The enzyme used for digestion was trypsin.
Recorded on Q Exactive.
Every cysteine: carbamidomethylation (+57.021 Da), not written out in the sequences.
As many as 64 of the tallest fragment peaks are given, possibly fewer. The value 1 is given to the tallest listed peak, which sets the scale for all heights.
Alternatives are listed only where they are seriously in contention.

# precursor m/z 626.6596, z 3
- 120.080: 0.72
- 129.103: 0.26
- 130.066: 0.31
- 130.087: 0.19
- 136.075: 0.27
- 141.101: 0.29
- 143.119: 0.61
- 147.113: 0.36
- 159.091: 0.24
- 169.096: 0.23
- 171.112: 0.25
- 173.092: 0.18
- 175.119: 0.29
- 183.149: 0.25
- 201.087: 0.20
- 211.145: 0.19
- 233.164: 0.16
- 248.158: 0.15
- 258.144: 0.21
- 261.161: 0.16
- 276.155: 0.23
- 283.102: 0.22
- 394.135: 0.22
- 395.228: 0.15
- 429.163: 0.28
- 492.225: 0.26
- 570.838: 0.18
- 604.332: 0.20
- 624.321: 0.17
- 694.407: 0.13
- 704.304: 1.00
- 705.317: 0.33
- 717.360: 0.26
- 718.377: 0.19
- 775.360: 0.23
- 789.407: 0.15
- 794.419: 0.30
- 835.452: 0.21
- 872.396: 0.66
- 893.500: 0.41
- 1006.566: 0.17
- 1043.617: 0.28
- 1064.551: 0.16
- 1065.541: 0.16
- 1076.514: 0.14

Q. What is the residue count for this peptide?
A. 17 residues in total.

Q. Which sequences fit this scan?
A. GLMELHLVLPAPDTDEK
Reliability: 0.99

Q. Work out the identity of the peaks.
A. 129.103 (y1-H2O), 130.066 (y2-NH3++), 130.087 (y1-NH3), 141.101 (int. PA-CO), 143.119 (a2), 147.113 (y1), 169.096 (int. PA), 171.112 (b2), 183.149 (int. LP-CO), 211.145 (int. LP), 258.144 (y2-H2O), 276.155 (y2), 429.163 (int. PDTD), 492.225 (y4), 704.304 (y6), 775.360 (y7), 794.419 (b7), 872.396 (y8), 893.500 (b8), 1006.566 (b9)

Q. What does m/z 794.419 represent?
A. The peak at m/z 794.419 is assigned to b7, which represents the first 7 residues (GLMELHL), charge 1+.

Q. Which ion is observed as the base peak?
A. The identity of the m/z 704.304 peak is y6: the last 6 residues (PDTDEK), charge 1+.

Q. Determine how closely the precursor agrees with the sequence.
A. The calculated m/z comes out at 626.6608, for an error of -1.9 ppm.